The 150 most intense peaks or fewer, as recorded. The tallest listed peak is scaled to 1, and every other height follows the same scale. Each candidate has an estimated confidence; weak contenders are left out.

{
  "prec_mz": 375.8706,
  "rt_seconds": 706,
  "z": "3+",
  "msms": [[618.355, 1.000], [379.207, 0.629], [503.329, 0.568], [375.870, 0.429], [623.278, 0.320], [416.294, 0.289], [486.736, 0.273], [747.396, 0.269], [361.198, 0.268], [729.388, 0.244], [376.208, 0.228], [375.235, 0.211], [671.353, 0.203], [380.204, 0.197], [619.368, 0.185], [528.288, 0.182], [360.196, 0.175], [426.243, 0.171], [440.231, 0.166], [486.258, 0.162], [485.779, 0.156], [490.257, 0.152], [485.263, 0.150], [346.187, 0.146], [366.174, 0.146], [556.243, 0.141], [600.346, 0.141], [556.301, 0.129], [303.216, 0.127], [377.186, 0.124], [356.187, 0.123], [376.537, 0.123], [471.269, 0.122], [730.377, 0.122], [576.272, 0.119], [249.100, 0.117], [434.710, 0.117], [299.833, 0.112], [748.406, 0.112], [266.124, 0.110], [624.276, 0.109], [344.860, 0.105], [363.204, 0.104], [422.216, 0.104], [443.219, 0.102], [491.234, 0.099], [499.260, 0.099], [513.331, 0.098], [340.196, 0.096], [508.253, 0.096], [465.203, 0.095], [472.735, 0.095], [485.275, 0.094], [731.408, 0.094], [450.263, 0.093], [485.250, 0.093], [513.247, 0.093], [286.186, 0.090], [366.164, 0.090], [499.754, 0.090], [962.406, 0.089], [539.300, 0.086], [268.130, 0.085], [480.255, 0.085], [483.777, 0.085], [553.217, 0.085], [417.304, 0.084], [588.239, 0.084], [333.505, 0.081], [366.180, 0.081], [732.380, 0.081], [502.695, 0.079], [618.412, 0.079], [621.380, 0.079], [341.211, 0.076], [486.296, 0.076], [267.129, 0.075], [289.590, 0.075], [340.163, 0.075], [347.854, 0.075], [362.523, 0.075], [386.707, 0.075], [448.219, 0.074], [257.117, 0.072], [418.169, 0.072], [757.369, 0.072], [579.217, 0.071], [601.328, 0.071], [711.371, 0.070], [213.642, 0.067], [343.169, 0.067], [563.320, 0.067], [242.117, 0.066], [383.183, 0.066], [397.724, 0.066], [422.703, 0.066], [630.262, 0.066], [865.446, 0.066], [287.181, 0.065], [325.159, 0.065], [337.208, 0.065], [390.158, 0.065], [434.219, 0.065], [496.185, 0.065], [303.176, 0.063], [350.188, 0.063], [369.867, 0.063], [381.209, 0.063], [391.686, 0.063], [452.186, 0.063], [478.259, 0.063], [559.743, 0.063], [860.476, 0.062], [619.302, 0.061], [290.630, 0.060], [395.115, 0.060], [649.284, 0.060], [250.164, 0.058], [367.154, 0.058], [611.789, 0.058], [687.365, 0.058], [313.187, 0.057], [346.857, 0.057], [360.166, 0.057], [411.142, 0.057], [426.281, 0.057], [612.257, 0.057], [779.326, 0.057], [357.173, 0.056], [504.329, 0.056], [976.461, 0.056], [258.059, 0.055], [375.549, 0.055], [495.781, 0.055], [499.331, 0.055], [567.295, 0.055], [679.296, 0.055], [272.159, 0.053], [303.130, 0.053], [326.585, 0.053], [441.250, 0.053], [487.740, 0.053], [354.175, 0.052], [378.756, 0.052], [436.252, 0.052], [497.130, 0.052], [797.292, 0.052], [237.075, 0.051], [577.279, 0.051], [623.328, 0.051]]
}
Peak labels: {"303.216": "y2 +RK", "416.294": "y3 +I", "503.329": "y4 +S", "618.355": "y5 +D", "747.396": "y6 +E", "860.476": "y7 +L", "266.124": "b2 +HQ", "379.207": "b3 +L", "508.253": "b4 +E", "623.278": "b5 +D", "490.257": "b8(2+) +SIR", "286.186": "y2-17", "486.296": "y4-17", "600.346": "y5-18", "601.328": "y5-17", "729.388": "y6-18", "730.377": "y6-17", "486.258": "y8-17(2+)", "249.100": "b2-17", "361.198": "b3-18", "480.255": "a4", "369.867": "prec-18(3+)", "375.870": "prec(3+)", "376.208": "prec(3+)+i", "504.329": "y4+i", "624.276": "b5+i", "748.406": "y6+i"}
ID: HQLEDSIRK 0.99
Modifications: none
Elemental formula: C47H80N16O16
Calculated mass: 1124.5938 Da
Precursor error: -3.4 ppm
Matched intensity: 36%
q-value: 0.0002
Order not shown by the fragments: H1-Q2

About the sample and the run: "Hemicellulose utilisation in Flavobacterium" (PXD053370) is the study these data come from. This one is from Flavobacterium sp. F52. The sample: material: whole cells; medium: minimal A medium with glucose. Cleavage enzyme: trypsin. The experiment used Orbitrap Fusion as its mass spectrometer.